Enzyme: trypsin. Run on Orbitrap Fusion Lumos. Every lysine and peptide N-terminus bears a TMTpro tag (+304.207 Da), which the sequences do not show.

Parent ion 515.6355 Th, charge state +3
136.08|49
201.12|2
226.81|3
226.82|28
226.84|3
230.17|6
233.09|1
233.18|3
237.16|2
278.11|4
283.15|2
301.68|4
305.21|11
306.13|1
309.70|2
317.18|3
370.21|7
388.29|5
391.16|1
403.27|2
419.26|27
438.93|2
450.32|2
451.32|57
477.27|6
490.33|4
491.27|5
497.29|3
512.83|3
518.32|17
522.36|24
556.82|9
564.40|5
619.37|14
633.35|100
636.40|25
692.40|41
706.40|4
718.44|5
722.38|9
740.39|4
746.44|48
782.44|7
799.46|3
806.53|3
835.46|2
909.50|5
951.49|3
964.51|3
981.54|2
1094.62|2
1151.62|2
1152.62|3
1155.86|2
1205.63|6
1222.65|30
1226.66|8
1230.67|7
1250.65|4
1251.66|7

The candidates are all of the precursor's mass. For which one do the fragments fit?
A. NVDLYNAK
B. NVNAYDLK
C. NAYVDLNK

Option: A; peptide: NVDLYNAK. Matches (b and y ions) = 9 for A, 4 for B and 2 for C.

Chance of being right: 99%
Identified fragments: y1 = 451.32, y2 = 522.36, y3 = 636.40, y4 = 799.46, b1 = 419.26, b2 = 518.32, b3 = 633.35, b4 = 746.44, b5 = 909.50, y3-NH3 = 619.37, y4-NH3 = 782.44, a2 = 490.33, a4 = 718.44, int YN = 278.11, Imm-Y = 136.08, tag ion = 305.21